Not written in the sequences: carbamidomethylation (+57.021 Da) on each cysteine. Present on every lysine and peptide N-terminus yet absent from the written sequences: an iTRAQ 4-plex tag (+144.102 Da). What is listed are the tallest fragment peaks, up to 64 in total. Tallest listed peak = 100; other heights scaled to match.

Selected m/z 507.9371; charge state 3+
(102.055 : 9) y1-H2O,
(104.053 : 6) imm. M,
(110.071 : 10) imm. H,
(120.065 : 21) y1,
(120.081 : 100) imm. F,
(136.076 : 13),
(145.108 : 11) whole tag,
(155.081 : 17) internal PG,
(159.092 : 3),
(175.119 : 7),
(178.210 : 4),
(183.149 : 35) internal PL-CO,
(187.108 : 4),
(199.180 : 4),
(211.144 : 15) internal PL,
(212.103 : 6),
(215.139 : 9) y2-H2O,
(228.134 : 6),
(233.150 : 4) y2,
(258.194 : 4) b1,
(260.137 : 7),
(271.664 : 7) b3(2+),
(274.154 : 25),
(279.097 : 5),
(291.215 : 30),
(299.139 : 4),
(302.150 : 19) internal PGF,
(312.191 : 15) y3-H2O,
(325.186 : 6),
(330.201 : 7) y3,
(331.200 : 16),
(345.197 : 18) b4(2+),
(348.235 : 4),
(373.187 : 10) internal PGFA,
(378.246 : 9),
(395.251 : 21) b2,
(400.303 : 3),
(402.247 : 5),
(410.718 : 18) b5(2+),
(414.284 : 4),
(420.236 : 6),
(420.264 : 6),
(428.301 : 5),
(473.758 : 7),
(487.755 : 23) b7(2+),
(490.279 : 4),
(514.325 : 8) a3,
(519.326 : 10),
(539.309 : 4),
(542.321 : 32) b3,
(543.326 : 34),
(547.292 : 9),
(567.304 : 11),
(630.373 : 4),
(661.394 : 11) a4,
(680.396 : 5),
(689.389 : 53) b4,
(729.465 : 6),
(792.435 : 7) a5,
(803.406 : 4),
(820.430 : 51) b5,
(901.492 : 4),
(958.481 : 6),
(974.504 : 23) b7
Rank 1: LHFFMPGFAPLT, secure, 99%
Modified residues: only the fixed ones
Calculated monoisotopic mass: 1520.7972 Da
Mass error: -5.1 ppm
Matched intensity: 66%
Backbone bonds with an ion: 9 of 11
Specificity: one end was not made by the enzyme
Order not shown by the fragments: P6-G7, F8-A9

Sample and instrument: The sample was taken from Mus musculus. Sample conditions: material: sperm; itraq mix: Cmtm4 knockout and wild type. The proteins had been digested by trypsin. Run on Q Exactive.